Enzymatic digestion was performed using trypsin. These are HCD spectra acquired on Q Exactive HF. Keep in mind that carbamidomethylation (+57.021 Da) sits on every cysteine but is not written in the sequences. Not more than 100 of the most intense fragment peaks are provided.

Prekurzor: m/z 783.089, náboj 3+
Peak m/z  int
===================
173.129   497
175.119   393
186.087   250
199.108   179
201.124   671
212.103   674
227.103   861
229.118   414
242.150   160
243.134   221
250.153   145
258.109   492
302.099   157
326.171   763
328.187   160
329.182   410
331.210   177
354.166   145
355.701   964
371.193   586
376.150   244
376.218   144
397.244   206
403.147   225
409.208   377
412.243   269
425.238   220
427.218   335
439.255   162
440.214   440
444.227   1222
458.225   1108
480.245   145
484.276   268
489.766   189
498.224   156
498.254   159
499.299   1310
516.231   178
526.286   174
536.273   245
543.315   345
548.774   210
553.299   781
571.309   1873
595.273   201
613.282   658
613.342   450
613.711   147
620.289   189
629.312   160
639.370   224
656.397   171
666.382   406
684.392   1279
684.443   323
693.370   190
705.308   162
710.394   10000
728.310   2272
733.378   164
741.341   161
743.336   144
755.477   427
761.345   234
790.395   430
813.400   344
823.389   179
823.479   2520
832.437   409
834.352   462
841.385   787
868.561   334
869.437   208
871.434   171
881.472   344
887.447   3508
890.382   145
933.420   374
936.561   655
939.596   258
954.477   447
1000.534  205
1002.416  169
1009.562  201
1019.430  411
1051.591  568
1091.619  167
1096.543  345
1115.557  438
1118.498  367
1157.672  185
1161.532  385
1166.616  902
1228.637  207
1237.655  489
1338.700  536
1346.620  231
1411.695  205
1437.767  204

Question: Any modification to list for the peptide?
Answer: None to report.

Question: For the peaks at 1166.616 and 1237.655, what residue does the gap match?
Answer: Gap of 71.039 observed, consistent with residue mass 71.037 for alanine (A).

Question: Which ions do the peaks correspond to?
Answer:
y1 +R	175.119
y3 +GV	331.210
y5 +PA	499.299
y5++	250.153
y6 +N	613.342
y7 +P	710.394
y7++	355.701
y8 +L	823.479
y8++	412.243
y9 +I	936.561
y10 +D	1051.591
y11 +D	1166.616
y12 +A	1237.655
y13 +T	1338.700
y14 +V	1437.767
y16++ +PE	832.437
b2 +SL	201.124
b3 +Q	329.182
b4 +E	458.225
b5 +L	571.309
b6 +I	684.392
b9 +PEV	1009.562
b13	1411.695
y7-NH3	693.370
b4-H2O	440.214
b5-H2O	553.299
b6-H2O	666.382
a2	173.129
a5	543.315
a6	656.397
internal PE-CO	199.108
internal PN	212.103
internal PE	227.103
internal EV	229.118
internal LQ	242.150
internal EL	243.134
internal QE	258.109
internal ADD	302.099
internal PEV	326.171
internal LQE	371.193
internal TADD	403.147
internal PEVT	427.218
internal IPEV	439.255
internal LQEL	484.276
internal PEVTA	498.254
internal PEVTAD	613.282

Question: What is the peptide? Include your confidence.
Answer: SLQELIPEVTADDILPNPAGVR
Match confidence: 99%